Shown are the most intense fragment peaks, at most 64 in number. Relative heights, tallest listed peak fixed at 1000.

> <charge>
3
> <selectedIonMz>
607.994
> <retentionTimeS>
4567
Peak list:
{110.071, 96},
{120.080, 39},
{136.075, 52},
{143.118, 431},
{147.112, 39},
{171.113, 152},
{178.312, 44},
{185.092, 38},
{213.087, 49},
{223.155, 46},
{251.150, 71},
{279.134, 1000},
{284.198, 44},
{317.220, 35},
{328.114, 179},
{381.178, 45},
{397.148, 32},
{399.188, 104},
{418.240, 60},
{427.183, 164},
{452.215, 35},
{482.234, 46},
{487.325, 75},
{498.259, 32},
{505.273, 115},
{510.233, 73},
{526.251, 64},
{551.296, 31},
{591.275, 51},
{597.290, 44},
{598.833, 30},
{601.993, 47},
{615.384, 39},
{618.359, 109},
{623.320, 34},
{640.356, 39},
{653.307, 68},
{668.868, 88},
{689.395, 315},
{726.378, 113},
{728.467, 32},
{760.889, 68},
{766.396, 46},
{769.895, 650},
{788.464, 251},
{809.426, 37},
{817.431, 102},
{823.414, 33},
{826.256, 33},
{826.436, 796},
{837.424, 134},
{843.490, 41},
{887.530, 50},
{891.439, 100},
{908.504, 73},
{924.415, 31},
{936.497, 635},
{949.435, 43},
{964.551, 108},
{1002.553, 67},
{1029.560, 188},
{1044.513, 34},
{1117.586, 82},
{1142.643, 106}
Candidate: GLLSDGHLGEDLQGLGLK
Posterior probability: 99%
Modified residues: none; Matched intensity: 42%; Bond coverage: 13 of 17; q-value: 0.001; Precursor neutral mass: 1820.960 Da
Annotation: 826.44 [y16^2]; 769.90 [y15^2]; 143.12 [a2]; 1029.56 [y10]; 171.11 [b2]; 726.38 [y14^2]; 1142.64 [y11]; 817.43 [y16-H2O^2]; 110.07 [Imm-H]; 668.87 [y13^2]; 487.33 [y5]; 251.15 [internal HL]; 760.89 [y15-H2O^2]; 601.99 [precursor-H2O^3]; 223.16 [internal HL-CO]; 284.20 [b3]; 843.49 [y8]; 147.11 [y1]; 640.36 [y12^2]; 615.38 [y6]; 317.22 [y3]; 397.15 [internal SDGH]; 728.47 [y7]; 551.30 [y16^3]

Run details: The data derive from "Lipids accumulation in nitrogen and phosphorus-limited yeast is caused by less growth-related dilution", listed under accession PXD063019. The study covers Yarrowia lipolytica and Rhodotorula toruloides. Sample details: strain: IFO0880; material: cells; method: label-free data-dependent acquisition, Orbitrap Fusion Lumos. Proteins were cut into peptides with trypsin. Frag. method: HCD.